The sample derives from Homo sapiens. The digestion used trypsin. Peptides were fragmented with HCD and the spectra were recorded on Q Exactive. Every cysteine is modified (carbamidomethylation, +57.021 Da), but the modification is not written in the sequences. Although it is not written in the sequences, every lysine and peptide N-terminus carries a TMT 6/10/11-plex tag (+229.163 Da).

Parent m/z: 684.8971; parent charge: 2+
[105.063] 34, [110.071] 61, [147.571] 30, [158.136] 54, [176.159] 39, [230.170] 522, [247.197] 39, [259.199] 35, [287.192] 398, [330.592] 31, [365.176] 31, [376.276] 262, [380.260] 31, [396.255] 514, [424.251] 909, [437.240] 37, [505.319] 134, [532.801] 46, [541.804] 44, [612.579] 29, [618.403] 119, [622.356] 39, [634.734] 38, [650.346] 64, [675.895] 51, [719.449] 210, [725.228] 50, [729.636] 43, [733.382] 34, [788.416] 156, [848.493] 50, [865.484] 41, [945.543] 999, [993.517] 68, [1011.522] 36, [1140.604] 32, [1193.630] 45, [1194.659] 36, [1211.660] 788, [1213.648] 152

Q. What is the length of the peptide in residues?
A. Residues: 8.

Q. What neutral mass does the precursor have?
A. 1367.780 Da, where the mass equals 2 times (m/z − 1.00728).

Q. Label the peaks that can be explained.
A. {"110.071": "imm. H", "230.170": "intact tag", "259.199": "a1", "287.192": "b1", "376.276": "y1", "396.255": "a2", "424.251": "b2", "505.319": "y2", "532.801": "y7-H2O²⁺", "541.804": "y7²⁺", "618.403": "y3", "650.346": "b4", "675.895": "precursor-H2O²⁺", "719.449": "y4", "733.382": "b5-H2O", "848.493": "y5", "945.543": "y6", "993.517": "b7"}

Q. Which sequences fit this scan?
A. GHPETLEK (confident)